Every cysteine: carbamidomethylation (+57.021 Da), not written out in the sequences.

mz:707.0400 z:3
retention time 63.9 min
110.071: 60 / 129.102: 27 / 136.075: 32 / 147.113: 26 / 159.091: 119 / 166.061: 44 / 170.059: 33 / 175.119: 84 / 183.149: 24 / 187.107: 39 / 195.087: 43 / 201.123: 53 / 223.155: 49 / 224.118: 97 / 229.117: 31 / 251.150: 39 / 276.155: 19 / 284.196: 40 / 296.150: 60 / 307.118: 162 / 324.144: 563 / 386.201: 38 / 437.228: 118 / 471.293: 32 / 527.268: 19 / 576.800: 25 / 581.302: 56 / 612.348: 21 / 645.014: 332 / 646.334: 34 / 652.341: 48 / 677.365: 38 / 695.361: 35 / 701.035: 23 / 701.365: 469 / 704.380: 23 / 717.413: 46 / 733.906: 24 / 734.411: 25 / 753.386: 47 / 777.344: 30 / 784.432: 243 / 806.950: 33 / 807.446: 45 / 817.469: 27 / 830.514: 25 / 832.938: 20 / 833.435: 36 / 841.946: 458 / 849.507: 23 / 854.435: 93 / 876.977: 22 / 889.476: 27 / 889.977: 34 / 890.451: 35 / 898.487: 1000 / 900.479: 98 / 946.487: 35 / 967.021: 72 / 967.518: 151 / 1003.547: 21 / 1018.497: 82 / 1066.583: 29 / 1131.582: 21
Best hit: WHIDTIMRVLTTAGSYVR (99%)
Elemental formula: C95H151N27O26S | Mass error: -3.0 ppm | Share of listed intensity explained: 70% | Bond coverage: 13 of 17 | Source protein: AP-1 complex subunit gamma-1 (AP1G1, O43747) | Taxon: Homo sapiens | Observed mass: 2118.098 Da
Fragment ions:
| m/z | ion |
|---|---|
| 175.119 | y1+ |
| 581.302 | y5+ |
| 652.341 | y6+ |
| 753.386 | y7+ |
| 854.435 | y8+ |
| 967.518 | y9+ |
| 1066.583 | y10+ |
| 677.365 | y12++ |
| 733.906 | y13++ |
| 784.432 | y14++ |
| 898.487 | y16++ |
| 967.021 | y17++ |
| 645.014 | y17+++ |
| 324.144 | b2+ |
| 437.228 | b3+ |
| 527.268 | b8++ |
| 576.800 | b9++ |
| 889.476 | y16-H2O++ |
| 889.977 | y16-NH3++ |
| 832.938 | b15-H2O++ |
| 296.150 | a2+ |
| 701.035 | p-H2O+++ |
| 701.365 | p-NH3+++ |
| 201.123 | internal ID-CO |
| 223.155 | internal HI-CO |
| 229.117 | internal ID |
| 251.150 | internal HI |
| 110.071 | Imm-H |
| 136.075 | Imm-Y |
| 159.091 | Imm-W |
| 734.411 | y13++ iso1 |
| 833.435 | b15-H2O++ iso1 |

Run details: The biological material was derived from Homo sapiens. Protein digestion was performed with trypsin. The fragments were produced by HCD.